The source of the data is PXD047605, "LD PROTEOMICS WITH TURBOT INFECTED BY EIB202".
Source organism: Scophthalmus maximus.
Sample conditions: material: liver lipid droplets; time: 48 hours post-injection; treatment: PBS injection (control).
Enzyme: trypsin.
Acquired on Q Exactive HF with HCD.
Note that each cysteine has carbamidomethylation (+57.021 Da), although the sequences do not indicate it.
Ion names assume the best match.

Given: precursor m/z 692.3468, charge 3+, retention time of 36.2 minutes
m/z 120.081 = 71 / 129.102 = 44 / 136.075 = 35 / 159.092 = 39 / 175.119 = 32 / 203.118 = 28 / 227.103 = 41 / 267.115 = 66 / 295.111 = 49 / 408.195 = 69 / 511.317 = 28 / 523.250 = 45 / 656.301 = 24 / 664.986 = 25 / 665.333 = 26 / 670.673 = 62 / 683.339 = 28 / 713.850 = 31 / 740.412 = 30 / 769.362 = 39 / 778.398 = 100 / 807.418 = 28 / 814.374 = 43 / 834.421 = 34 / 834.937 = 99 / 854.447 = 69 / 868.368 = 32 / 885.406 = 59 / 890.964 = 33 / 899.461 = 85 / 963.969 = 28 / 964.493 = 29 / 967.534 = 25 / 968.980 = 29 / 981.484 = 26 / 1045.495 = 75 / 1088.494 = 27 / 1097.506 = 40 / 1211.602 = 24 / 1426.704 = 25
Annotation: 120.081 (Imm-F); 129.102 (y1-H2O); 267.115 (a2); 295.111 (b2); 408.195 (b3); 713.850 (y12^2); 740.412 (y6); 769.362 (y13-NH3^2); 834.421 (y14^2); 854.447 (y7); 890.964 (y15^2); 964.493 (y16^2); 967.534 (y8); 1211.602 (y10); 1426.704 (y12)
Putative IDs:
* M[Oxidation]FILQSQDEINTQLNHK: confident, 99%
Mods: oxidation on M1 | Formula: C89H143N25O30S | Monoisotopic mass: 2074.0153 Da | Bonds covered: 8 of 16 | Measured neutral mass: 2074.019 Da | Order taken from the database: L4-Q5, S6-Q7, D8-E9, T12-K17